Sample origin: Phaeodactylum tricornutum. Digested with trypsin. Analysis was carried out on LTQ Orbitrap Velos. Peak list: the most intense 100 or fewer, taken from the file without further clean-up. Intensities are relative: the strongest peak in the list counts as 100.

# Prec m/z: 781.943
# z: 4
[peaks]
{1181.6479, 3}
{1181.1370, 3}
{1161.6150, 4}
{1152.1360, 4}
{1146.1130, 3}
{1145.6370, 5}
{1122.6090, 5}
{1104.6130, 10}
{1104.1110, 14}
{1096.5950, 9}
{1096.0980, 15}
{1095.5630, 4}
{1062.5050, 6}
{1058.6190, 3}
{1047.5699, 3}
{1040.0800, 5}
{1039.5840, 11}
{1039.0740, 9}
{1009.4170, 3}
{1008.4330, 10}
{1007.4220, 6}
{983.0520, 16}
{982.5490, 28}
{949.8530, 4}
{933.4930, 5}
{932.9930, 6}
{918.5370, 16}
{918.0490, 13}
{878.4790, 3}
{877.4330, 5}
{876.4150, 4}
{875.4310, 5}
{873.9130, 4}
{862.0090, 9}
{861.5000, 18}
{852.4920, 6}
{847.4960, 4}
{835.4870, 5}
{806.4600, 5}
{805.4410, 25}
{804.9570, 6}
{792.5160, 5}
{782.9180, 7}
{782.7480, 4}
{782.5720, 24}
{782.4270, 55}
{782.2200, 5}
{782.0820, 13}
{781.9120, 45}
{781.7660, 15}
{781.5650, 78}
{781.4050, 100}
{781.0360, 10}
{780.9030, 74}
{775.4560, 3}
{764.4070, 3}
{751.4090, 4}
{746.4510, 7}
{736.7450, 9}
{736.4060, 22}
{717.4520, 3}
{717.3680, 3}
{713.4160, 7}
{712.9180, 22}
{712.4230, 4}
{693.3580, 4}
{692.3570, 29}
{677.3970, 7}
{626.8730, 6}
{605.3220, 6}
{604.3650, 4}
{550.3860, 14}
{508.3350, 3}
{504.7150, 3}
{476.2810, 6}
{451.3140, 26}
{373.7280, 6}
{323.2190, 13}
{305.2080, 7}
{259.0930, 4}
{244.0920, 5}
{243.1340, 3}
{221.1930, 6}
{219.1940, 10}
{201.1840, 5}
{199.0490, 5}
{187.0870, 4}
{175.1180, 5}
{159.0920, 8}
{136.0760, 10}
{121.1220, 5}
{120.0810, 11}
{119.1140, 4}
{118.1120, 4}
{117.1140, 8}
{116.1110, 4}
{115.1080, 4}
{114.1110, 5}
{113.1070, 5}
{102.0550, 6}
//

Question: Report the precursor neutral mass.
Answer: 3123.743 Da; that is (m/z − 1.00728) times 4.

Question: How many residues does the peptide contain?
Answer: Number of residues: 22.

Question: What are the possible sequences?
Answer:
* [iTRAQ8plex]-SWIK[iTRAQ8plex]ETAPSLLENELLSETSLR	firm, 99%

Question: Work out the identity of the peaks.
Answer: 102.0550 immonium E | 113.1070 tag reporter | 114.1110 tag reporter | 115.1080 tag reporter | 116.1110 tag reporter | 117.1140 tag reporter | 118.1120 tag reporter | 119.1140 tag reporter | 121.1220 tag reporter | 159.0920 immonium W | 175.1180 y1 | 476.2810 y4 | 605.3220 y5 | 626.8730 b5 2+ | 677.3970 b6 2+ | 692.3570 y6 | 693.3580 y6 M+1 | 712.9180 b7 2+ | 713.4160 b7 2+ M+1 | 804.9570 b9 2+ | 805.4410 y7 | 852.4920 b10-H2O 2+ | 861.5000 b10 2+ | 862.0090 b10 2+ M+1 | 918.0490 b11 2+ | 918.5370 y8 | 982.5490 b12 2+ | 983.0520 b12 2+ M+1 | 1047.5699 y9 | 1104.1110 b14 2+ | 1104.6130 b14 2+ M+1 | 1152.1360 b15-NH3 2+ | 1161.6150 y10